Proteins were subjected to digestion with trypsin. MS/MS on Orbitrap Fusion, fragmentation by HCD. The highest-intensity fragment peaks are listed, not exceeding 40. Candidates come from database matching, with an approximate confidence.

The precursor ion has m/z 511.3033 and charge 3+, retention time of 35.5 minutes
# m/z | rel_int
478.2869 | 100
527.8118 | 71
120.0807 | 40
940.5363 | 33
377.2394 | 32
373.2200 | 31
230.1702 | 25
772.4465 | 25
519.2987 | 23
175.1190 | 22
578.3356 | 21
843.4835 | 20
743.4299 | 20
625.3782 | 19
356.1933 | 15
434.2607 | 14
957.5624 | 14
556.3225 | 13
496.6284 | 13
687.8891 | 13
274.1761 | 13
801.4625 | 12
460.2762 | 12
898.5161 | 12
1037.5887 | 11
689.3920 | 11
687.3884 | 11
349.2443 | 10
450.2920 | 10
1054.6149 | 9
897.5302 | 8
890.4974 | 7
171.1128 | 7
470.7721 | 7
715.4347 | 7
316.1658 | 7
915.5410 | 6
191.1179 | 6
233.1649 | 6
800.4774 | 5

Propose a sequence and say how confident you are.
1) [TMT6plex]-FTPPAFIRPTR (99%)

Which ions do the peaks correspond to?
175.1190 [y1], 373.2200 [y3], 957.5624 [y8], 1054.6149 [y9], 527.8118 [y9++], 578.3356 [y10++], 377.2394 [b1], 478.2869 [b2], 743.4299 [b5], 890.4974 [b6], 356.1933 [y3-NH3], 625.3782 [y5-NH3], 772.4465 [y6-NH3], 843.4835 [y7-NH3], 940.5363 [y8-NH3], 470.7721 [y8-NH3++], 1037.5887 [y9-NH3], 519.2987 [y9-NH3++], 460.2762 [b2-H2O], 349.2443 [a1], 450.2920 [a2], 715.4347 [a5], 316.1658 [int(PAF)], 120.0807 [immonium F], 230.1702 [cleaved tag]

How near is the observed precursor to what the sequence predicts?
Against the calculated m/z of 511.3031, the error is +0.5 ppm.